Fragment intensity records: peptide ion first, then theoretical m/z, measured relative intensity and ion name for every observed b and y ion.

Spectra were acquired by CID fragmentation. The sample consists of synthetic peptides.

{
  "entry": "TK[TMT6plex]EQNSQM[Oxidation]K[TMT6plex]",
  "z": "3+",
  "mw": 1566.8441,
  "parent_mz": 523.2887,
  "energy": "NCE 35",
  "mz_values": [230.160, 294.681, 326.189, 358.711, 369.704, 376.276, 415.732, 426.726, 459.313, 490.755, 523.277, 555.277, 588.355, 596.795, 651.370, 716.414, 733.906, 738.402, 830.457, 852.445, 917.489],
  "intensity_values": [89, 38, 89, 76, 139, 392, 266, 51, 999, 443, 25, 13, 240, 139, 164, 152, 38, 114, 101, 63, 63],
  "ann": ["b(2)++", "b(3)++", "y(3)++", "b(4)++", "y(4)++", "y(1)", "b(5)++", "y(5)++", "b(2)", "y(6)++", "b(7)++", "y(7)++", "b(3)", "b(8)++", "y(3)", "b(4)", "y(8)++", "y(4)", "b(5)", "y(5)", "b(6)"]
}

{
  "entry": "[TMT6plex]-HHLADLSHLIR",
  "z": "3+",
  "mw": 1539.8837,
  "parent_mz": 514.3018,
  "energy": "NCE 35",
  "mz_values": [175.119, 201.147, 252.648, 269.677, 288.203, 309.190, 313.193, 344.708, 367.229, 369.735, 401.287, 402.222, 427.248, 458.764, 462.767, 502.280, 504.288, 538.346, 570.809, 587.838, 617.372, 625.378, 627.351, 683.893, 688.409, 738.462, 803.436, 853.489, 916.520, 924.526, 1003.552, 1037.610],
  "intensity_values": [137, 11, 431, 126, 105, 652, 95, 389, 452, 168, 263, 999, 158, 273, 126, 421, 789, 400, 389, 189, 158, 652, 515, 84, 53, 252, 168, 400, 32, 515, 21, 32],
  "ann": ["y(1)", "y(3)++", "b(2)++", "y(4)++", "y(2)", "b(3)++", "y(5)++", "b(4)++", "b(1)", "y(6)++", "y(3)", "b(5)++", "y(7)++", "b(6)++", "y(8)++", "b(7)++", "b(2)", "y(4)", "b(8)++", "y(10)++", "b(3)", "y(5)", "b(9)++", "b(10)++", "b(4)", "y(6)", "b(5)", "y(7)", "b(6)", "y(8)", "b(7)", "y(9)"]
}

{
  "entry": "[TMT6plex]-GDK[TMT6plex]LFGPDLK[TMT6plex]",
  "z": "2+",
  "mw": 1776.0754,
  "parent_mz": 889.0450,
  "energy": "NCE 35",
  "mz_values": [287.192, 376.276, 402.219, 489.360, 510.318, 538.829, 587.355, 604.387, 644.869, 688.439, 701.440, 745.953, 758.461, 759.477, 872.561, 905.529, 1018.613, 1019.629, 1076.651, 1173.703, 1288.730, 1375.871, 1401.814],
  "intensity_values": [10, 190, 150, 969, 30, 20, 40, 30, 390, 799, 190, 50, 350, 180, 200, 170, 110, 290, 120, 10, 999, 170, 110],
  "ann": ["b(1)", "y(1)", "b(2)", "y(2)", "b(5)++", "b(6)++", "b(7)++", "y(3)", "b(8)++", "y(8)++", "y(4)", "y(9)++", "y(5)", "b(3)", "b(4)", "y(6)", "y(7)", "b(5)", "b(6)", "b(7)", "b(8)", "y(8)", "b(9)"]
}

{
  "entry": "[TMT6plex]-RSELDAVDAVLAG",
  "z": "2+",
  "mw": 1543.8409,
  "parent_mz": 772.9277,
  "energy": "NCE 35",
  "mz_values": [386.271, 451.251, 500.785, 558.298, 593.817, 602.346, 643.351, 644.361, 699.893, 715.430, 735.412, 830.457, 901.494, 1000.562, 1115.589, 1186.627, 1285.695],
  "intensity_values": [10, 10, 40, 400, 509, 20, 919, 50, 999, 30, 789, 140, 10, 40, 40, 50, 80],
  "ann": ["b(1)", "b(6)++", "b(7)++", "b(8)++", "b(9)++", "b(3)", "b(10)++", "y(7)", "b(11)++", "b(4)", "b(12)++", "b(5)", "b(6)", "b(7)", "b(8)", "b(9)", "b(10)"]
}

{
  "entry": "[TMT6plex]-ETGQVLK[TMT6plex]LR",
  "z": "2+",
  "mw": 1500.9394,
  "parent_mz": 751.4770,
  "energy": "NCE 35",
  "mz_values": [288.203, 359.213, 460.260, 517.282, 521.850, 572.374, 607.879, 645.461, 664.421, 744.409, 758.545, 857.613, 985.672, 1042.693, 1143.741, 1214.751, 1327.835],
  "intensity_values": [50, 316, 166, 100, 50, 999, 466, 500, 666, 216, 283, 433, 117, 366, 633, 250, 483],
  "ann": ["y(2)", "b(1)", "b(2)", "b(3)", "y(7)++", "y(8)++", "b(7)++", "y(3)", "b(8)++", "b(5)", "y(4)", "y(5)", "y(6)", "y(7)", "y(8)", "b(7)", "b(8)"]
}

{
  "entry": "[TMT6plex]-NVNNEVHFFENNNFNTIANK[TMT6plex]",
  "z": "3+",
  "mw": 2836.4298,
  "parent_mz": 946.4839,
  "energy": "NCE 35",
  "mz_values": [344.213, 376.276, 443.282, 490.319, 518.772, 557.324, 561.356, 575.825, 592.307, 665.841, 671.367, 674.440, 730.362, 754.389, 775.488, 787.383, 800.410, 827.923, 844.405, 889.530, 899.478, 901.426, 969.987, 974.961, 1019.521, 1031.982, 1036.537, 1082.506, 1084.042, 1139.048, 1141.064, 1150.642, 1174.567, 1183.606, 1198.085, 1231.588, 1247.619, 1264.685, 1330.674, 1378.728, 1459.717, 1507.770, 1573.760, 1654.839, 1687.803, 1801.907],
  "intensity_values": [110, 220, 20, 390, 779, 40, 999, 20, 619, 150, 140, 420, 539, 50, 460, 320, 639, 90, 330, 480, 769, 769, 220, 629, 310, 549, 649, 410, 30, 400, 10, 130, 759, 679, 40, 230, 70, 170, 80, 200, 60, 180, 40, 150, 10, 40],
  "ann": ["b(1)", "y(1)", "b(2)", "y(2)", "b(7)++", "b(3)", "y(3)", "y(8)++", "b(8)++", "b(9)++", "b(4)", "y(4)", "b(10)++", "y(11)++", "y(5)", "b(11)++", "b(5)", "y(12)++", "b(12)++", "y(6)", "b(6)", "b(13)++", "y(14)++", "b(14)++", "y(15)++", "b(15)++", "b(7)", "b(16)++", "y(16)++", "b(17)++", "y(17)++", "y(8)", "b(18)++", "b(8)", "y(18)++", "b(19)++", "y(19)++", "y(9)", "b(9)", "y(10)", "b(10)", "y(11)", "b(11)", "y(12)", "b(12)", "y(13)"]
}

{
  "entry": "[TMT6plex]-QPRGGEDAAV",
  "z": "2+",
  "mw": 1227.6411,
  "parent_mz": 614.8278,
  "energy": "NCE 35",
  "mz_values": [358.229, 427.738, 436.217, 455.282, 485.251, 520.770, 556.288, 871.427, 1040.532],
  "intensity_values": [90, 70, 50, 10, 999, 120, 240, 90, 10],
  "ann": ["b(1)", "b(6)++", "y(9)++", "b(2)", "b(7)++", "b(8)++", "b(9)++", "y(9)", "b(8)"]
}

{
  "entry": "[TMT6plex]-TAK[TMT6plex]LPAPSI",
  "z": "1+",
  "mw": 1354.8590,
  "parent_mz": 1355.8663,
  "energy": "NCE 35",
  "mz_values": [759.513, 872.597, 954.619, 969.650, 1025.656, 1040.687, 1224.772],
  "intensity_values": [619, 999, 60, 50, 60, 599, 80],
  "ann": ["b(3)", "b(4)", "y(7)", "b(5)", "y(8)", "b(6)", "b(8)"]
}

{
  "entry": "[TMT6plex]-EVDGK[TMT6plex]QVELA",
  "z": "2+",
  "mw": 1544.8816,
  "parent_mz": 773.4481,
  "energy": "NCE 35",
  "mz_values": [359.213, 458.281, 494.297, 544.811, 558.327, 573.308, 594.345, 607.861, 630.330, 672.382, 728.924, 916.567, 973.588, 987.588, 1088.615, 1115.646, 1187.683],
  "intensity_values": [80, 40, 50, 50, 220, 519, 110, 270, 10, 999, 519, 10, 450, 20, 60, 10, 70],
  "ann": ["b(1)", "b(2)", "b(5)++", "y(8)++", "b(6)++", "b(3)", "y(9)++", "b(7)++", "b(4)", "b(8)++", "b(9)++", "y(6)", "y(7)", "b(5)", "y(8)", "b(6)", "y(9)"]
}

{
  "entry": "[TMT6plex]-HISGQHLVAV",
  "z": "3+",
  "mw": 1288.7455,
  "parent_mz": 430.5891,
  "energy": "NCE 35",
  "mz_values": [189.123, 240.660, 284.176, 288.192, 312.687, 367.229, 376.716, 401.276, 405.727, 445.246, 462.269, 480.313, 501.788, 551.322, 586.841, 723.415, 752.425, 810.447],
  "intensity_values": [120, 10, 50, 20, 10, 70, 20, 30, 140, 240, 20, 10, 390, 589, 999, 20, 20, 20],
  "ann": ["y(2)", "b(2)++", "b(3)++", "y(3)", "b(4)++", "b(1)", "b(5)++", "y(4)", "y(8)++", "b(6)++", "y(9)++", "b(2)", "b(7)++", "b(8)++", "b(9)++", "y(7)", "b(5)", "y(8)"]
}